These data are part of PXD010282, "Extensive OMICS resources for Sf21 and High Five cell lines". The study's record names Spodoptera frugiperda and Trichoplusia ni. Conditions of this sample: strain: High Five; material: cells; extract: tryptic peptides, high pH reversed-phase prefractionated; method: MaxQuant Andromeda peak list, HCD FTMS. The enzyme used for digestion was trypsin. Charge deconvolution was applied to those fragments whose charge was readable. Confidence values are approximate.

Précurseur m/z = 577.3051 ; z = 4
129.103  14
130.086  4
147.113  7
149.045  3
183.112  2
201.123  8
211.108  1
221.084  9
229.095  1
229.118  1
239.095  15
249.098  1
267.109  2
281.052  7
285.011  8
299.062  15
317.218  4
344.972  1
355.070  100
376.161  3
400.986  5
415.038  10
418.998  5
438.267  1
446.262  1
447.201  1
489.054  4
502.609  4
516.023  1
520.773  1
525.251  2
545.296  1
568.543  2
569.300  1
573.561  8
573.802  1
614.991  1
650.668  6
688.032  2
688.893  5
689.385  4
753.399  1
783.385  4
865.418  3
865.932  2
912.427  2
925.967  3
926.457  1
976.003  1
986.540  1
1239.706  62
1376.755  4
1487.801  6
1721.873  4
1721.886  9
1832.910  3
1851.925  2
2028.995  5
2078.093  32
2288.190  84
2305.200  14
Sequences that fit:
1) EVKVETDEHPRPQTTIEGLK (99%)
Calculated monoisotopic mass: 2305.1914 Da; Precursor error: -0.0 ppm; Matched intensity: 38%; Protein match: 3-ketoacyl-CoA thiolase, mitochondrial (LOC113502224, A0A7E5WFP5); Organism: Trichoplusia ni; Measured neutral mass: 2305.191 Da; Order not fixed by the main ion series: E1-V2, T6-D7, P10-R11, P12-I16, G18-L19
Peak identities:
m/z 129.10: y1-H2O
m/z 130.09: y1-NH3
m/z 147.11: y1
m/z 201.12: a2
m/z 211.11: b2-H2O
m/z 229.12: b2
m/z 317.22: y3
m/z 438.27: b4-H2O
m/z 446.26: y4
m/z 502.61: y13+++
m/z 525.25: b9-H2O++
m/z 650.67: y17+++
m/z 688.89: y12++
m/z 753.40: y13++
m/z 783.39: b7-H2O
m/z 865.42: b15-H2O++
m/z 865.93: b15-NH3++
m/z 912.43: b8-H2O
m/z 925.97: y16++
m/z 986.54: y9
m/z 1239.71: y11
m/z 1376.76: y12
m/z 1487.80: y13-H2O
m/z 1721.89: y15
m/z 1832.91: y16-H2O
m/z 2029.00: b18-H2O
m/z 2078.09: y18